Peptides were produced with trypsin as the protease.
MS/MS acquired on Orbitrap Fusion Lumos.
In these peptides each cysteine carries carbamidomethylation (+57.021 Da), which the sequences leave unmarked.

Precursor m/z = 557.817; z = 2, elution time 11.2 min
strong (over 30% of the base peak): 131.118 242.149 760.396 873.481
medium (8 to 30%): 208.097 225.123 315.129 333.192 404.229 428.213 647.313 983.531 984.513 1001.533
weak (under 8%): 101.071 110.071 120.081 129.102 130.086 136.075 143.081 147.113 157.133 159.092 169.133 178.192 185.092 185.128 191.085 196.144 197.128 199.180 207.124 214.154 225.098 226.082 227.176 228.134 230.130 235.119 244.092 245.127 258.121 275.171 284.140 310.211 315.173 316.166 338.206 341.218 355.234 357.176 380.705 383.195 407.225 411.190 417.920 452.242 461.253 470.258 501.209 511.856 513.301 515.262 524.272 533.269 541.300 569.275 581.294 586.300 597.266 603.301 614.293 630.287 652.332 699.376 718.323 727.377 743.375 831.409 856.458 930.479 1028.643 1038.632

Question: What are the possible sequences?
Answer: LQILNEAWK [very high, 99%]

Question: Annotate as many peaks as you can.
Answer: 101.071 (immonium Q), 129.102 (y1-H2O), 130.086 (y1-NH3), 147.113 (y1), 159.092 (immonium W), 199.180 (internal IL-CO), 214.154 (a2), 225.123 (b2-NH3), 226.082 (internal NE-H2O), 227.176 (internal IL), 228.134 (internal LN), 230.130 (internal AW-CO), 242.149 (b2), 244.092 (internal NE), 258.121 (internal AW), 315.129 (internal NEA), 316.166 (y2-NH3), 333.192 (y2), 338.206 (b3-NH3), 341.218 (internal ILN), 355.234 (b3), 357.176 (internal LNE), 380.705 (y6^2), 404.229 (y3), 428.213 (internal LNEA), 470.258 (internal ILNE), 501.209 (internal NEAW), 515.262 (y4-H2O), 533.269 (y4), 630.287 (y5-NH3), 647.313 (y5), 743.375 (y6-NH3), 760.396 (y6), 856.458 (y7-NH3), 873.481 (y7), 983.531 (y8-H2O), 984.513 (y8-NH3), 1001.533 (y8)

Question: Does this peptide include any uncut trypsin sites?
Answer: None were missed.

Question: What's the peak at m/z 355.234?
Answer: The peak at m/z 355.234 belongs to b3, i.e. the first 3 residues (LQI), charge 1+.